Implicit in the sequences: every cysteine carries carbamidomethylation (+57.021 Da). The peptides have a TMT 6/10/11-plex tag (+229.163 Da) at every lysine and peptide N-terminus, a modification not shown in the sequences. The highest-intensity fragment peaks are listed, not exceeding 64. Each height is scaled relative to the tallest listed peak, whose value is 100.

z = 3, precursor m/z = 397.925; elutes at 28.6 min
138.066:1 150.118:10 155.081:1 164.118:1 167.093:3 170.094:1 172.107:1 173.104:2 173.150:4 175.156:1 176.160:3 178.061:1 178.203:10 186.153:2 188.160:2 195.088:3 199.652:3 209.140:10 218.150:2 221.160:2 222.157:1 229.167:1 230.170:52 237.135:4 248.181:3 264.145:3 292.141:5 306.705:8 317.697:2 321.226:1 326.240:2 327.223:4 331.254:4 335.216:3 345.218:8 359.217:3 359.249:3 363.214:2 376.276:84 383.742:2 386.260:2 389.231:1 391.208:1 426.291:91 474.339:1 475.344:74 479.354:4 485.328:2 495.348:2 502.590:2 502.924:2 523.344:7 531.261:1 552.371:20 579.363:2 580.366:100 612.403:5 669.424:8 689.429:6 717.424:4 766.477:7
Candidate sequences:
1. PVPGHVK - 0.99
Formula: C50[13C]8H96N12[15N]2O12 | Theoretical neutral mass: 1190.7541 Da | Bonds covered: 6 of 6 | Organism: Mus musculus | Neutral mass: 1190.753 Da
Fragment matches: y1 = 376.276; y2 = 475.344; y3 = 612.403; y3^2+ = 306.705; y4 = 669.424; y4^2+ = 335.216; y5 = 766.477; y5^2+ = 383.742; b1 = 327.223; b2 = 426.291; b3 = 523.344; b4 = 580.366; b5 = 717.424; b5^2+ = 359.217; y1-NH3 = 359.249; a3 = 495.348; a4 = 552.371; a5 = 689.429; internal PG = 155.081; internal GH-CO = 167.093; internal GH = 195.088; internal HV-CO = 209.140; internal HV = 237.135; internal PGH = 292.141; internal VPGH = 391.208; intact tag = 230.170

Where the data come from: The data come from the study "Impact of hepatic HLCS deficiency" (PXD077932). The sample derives from Mus musculus. The sample: run type: fraction series; material: liver; genotype: Hlcs floxed; time: 24 h fasted; tmt mix: eGFP-injected control and iCre-injected Hlcs liver knockout; fraction: 8. Enzyme used for proteolysis: trypsin. Recorded with HCD fragmentation (instrument: Orbitrap Fusion Lumos).